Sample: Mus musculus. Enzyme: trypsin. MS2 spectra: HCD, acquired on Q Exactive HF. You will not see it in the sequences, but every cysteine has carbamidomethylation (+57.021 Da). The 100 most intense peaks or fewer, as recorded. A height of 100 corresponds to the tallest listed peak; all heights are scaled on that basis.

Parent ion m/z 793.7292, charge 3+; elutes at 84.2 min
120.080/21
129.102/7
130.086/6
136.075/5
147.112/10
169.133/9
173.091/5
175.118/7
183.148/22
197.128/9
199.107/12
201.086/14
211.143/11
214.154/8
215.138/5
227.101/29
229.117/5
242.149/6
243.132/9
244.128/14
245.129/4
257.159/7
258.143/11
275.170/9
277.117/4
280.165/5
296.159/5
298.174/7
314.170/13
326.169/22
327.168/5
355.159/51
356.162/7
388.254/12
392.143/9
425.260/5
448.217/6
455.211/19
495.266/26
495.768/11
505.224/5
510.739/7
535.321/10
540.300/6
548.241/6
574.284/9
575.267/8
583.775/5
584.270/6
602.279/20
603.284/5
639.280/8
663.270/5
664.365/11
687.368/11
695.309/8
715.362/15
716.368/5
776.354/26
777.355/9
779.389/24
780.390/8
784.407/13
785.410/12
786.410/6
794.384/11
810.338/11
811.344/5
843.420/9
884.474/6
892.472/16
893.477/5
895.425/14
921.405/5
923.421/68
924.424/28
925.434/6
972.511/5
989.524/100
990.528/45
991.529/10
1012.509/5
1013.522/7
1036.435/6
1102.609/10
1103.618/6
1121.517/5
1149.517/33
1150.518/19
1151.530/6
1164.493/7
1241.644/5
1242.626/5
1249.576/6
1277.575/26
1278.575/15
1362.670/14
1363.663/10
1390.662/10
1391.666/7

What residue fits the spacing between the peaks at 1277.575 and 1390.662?
The residue mass of leucine or isoleucine (L/I) is 113.084, which matches the gap of 113.087.

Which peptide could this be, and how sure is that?
IN[Deamidated]DRFEFPEQLPLDEFLQK
ID confidence: fairly confident, 95%

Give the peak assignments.
120.080 -> imm(F); 129.102 -> y1-H2O+; 130.086 -> y1-NH3+; 147.112 -> y1+; 183.148 -> int(LP-CO); 199.107 -> int(PE-CO); 211.143 -> int(LP); 214.154 -> int(QL-CO); 227.101 -> int(PE); 229.117 -> b2+; 242.149 -> int(QL); 245.129 -> int(FP); 257.159 -> y2-H2O+; 258.143 -> y2-NH3+; 275.170 -> y2+; 277.117 -> int(FE); 326.169 -> int(PLD); 355.159 -> int(PEQ); 356.162 -> int(PEQ) 13C; 388.254 -> y3+; 392.143 -> int(DEF); 455.211 -> int(PLDE); 495.266 -> y8++; 495.768 -> y8++ 13C; 505.224 -> int(LDEF); 510.739 -> b8++; 535.321 -> y4+; 548.241 -> int(DRFE); 575.267 -> b9++; 602.279 -> int(PLDEF); 603.284 -> int(PLDEF) 13C; 664.365 -> y5+; 715.362 -> int(PLDEFL); 716.368 -> int(PLDEFL) 13C; 776.354 -> b6+; 777.355 -> b6+ 13C; 779.389 -> y6+; 780.390 -> y6+ 13C; 892.472 -> y7+; 893.477 -> y7+ 13C; 895.425 -> a7+; 923.421 -> b7+; 924.424 -> b7+ 13C; 925.434 -> b7+ 13C2; 989.524 -> y8+; 990.528 -> y8+ 13C; 991.529 -> y8+ 13C2; 1102.609 -> y9+; 1103.618 -> y9+ 13C; 1121.517 -> a9+; 1149.517 -> b9+; 1150.518 -> b9+ 13C; 1151.530 -> b9+ 13C2; 1249.576 -> a10+; 1277.575 -> b10+; 1278.575 -> b10+ 13C; 1362.670 -> a11+; 1363.663 -> a11+ 13C; 1390.662 -> b11+; 1391.666 -> b11+ 13C

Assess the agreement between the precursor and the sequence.
Theoretical m/z 793.7338; mass error -5.7 ppm.

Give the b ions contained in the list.
b2, b6, b7, b8, b9, b10 and b11.

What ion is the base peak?
m/z 989.524 represents y8+, namely the last 8 residues (PLDEFLQK), charge 1+.